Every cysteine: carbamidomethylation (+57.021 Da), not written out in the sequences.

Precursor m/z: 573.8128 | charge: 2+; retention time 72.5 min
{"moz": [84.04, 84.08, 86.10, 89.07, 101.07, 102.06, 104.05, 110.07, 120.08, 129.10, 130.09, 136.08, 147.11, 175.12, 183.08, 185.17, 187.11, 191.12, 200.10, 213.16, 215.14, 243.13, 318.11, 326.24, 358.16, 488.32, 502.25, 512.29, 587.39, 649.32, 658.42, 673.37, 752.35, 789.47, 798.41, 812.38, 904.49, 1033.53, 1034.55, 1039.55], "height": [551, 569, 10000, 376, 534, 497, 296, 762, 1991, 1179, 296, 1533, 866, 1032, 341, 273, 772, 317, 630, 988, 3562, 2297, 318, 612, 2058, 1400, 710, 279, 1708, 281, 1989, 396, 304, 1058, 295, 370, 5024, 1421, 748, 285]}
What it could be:
1. IEDMAVSLIR | very strong
Molecular formula: C49H87N13O16S; Precursor error: -0.3 ppm; Matched intensity: 69%; Cleavages seen: 7 of 9; Protein match: Zinc finger protein with KRAB and SCAN domains 8 (ZKSCAN8, Q15776); Location: 222-231; Precursor neutral mass: 1145.611 Da
Peak identities:
175.12 y1
488.32 y4
587.39 y5
658.42 y6
789.47 y7
904.49 y8
1033.53 y9
243.13 b2
358.16 b3
215.14 a2
187.11 int(VS)
318.11 int(DMA)
84.04 imm(E-H2O)
86.10 imm(L/I)
102.06 imm(E)
104.05 imm(M)

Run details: Species of origin: Homo sapiens. His10-SUMO-2 conjugates purified in one step under denaturing conditions, digested, and analysed by label-free LC-MS/MS on a Q Exactive. Recorded for this sample: strain: U2OS; treatment: hydroxyurea; time: 24 h; extract: His10-SUMO-2 conjugate purification (denaturing). Protease: trypsin. Peptides were fragmented with HCD.